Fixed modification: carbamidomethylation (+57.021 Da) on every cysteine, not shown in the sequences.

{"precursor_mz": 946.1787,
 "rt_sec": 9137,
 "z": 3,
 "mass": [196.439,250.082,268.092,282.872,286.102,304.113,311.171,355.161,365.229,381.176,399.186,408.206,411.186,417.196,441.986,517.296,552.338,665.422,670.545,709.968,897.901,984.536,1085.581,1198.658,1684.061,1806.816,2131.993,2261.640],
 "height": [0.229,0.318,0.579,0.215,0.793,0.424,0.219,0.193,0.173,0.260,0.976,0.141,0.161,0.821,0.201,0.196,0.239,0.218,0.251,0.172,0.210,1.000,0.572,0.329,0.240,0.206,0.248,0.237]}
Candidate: [Acetyl]-SSSLLNPVLLEISNELTPEQLEQIK
Assignment confidence: strong
Also possible: none
Modifications: acetylation on the N-terminus | Elemental formula: C125H210N30O44 | Precursor mass error: +0.9 ppm | Protein's organism: Sparus aurata | Precursor neutral mass: 2835.514 Da | Residues whose order the peaks leave open: S1-S3, L5-E15, P18-L21, E22-K25
Peak assignments:
| m/z | ion |
|---|---|
| 286.102 | b3-H2O |
| 304.113 | b3 |
| 311.171 | int NPV |
| 355.161 | int PEQ |
| 399.186 | b4-H2O |
| 417.196 | b4 |
| 517.296 | y4 |
| 552.338 | int PVLLE |
| 665.422 | int PVLLEI |
| 984.536 | y8 |
| 1085.581 | y9 |
| 1198.658 | y10 |

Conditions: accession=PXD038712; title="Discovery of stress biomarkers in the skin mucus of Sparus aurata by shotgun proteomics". Organism of origin: Sparus aurata. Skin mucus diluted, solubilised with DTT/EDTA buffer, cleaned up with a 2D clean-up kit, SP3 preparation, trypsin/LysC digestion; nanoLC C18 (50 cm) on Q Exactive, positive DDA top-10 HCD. Experimental condition: material: skin mucus; treatment: hypoxia. Protease for the digest: trypsin. The instrument in this experiment was Q Exactive.